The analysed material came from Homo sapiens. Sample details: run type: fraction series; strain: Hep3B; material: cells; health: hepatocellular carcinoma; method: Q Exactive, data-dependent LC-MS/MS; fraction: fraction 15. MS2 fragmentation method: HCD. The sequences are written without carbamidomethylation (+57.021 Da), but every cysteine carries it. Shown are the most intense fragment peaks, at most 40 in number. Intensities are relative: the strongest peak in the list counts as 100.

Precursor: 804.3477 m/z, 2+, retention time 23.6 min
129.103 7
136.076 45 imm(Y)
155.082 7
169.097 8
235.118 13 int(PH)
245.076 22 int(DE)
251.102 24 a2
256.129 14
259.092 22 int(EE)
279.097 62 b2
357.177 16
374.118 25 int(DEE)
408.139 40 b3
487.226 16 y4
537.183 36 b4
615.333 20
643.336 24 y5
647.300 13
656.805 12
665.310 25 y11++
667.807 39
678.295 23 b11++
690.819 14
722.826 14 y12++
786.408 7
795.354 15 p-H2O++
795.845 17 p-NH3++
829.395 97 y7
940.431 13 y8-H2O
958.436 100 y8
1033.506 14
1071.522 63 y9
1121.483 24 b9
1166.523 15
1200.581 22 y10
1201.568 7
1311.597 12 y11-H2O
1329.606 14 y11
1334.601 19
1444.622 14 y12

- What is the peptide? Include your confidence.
  YDEELEGERPHSF
Confidence: 90%
Not ruled out: n/a

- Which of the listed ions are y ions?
  y4, y5, y7, y8, y9, y10, y11 and y12.

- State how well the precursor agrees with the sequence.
  The computed m/z is 804.3523; the error is therefore -5.7 ppm.